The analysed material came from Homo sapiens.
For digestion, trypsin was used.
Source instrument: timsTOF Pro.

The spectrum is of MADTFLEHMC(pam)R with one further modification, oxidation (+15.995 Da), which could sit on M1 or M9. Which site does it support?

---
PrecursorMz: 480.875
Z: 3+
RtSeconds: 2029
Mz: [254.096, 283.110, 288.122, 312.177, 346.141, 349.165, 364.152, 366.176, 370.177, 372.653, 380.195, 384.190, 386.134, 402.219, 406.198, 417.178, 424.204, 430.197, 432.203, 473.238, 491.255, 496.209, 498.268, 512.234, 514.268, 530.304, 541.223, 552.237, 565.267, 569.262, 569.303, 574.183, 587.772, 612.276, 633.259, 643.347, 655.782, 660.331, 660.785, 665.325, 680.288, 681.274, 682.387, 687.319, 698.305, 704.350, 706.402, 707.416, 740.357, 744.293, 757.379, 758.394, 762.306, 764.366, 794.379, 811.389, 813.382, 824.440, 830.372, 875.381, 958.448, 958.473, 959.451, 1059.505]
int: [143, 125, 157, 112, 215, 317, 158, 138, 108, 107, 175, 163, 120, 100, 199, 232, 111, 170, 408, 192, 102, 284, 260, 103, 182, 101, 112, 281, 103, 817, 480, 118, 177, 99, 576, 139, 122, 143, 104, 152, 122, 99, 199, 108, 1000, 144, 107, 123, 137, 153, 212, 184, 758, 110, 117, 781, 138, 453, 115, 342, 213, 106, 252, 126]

Modification site M9, peptide MADTFLEHM(ox)C(pam)R. Modification at M9 explains y4 at 633.259, y5 at 762.306 and y6 at 875.381; modification at M1 does not.

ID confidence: 99%
Annotation:
y2	349.165
y5-H2O^2+	372.653
y3-CH4SO	432.203
y3	496.209
y4-CH4SO	569.262
y4	633.259
y5-CH4SO	698.305
y5-H2O	744.293
y5	762.306
y6-CH4SO	811.389
y6	875.381
y8-CH4SO	1059.505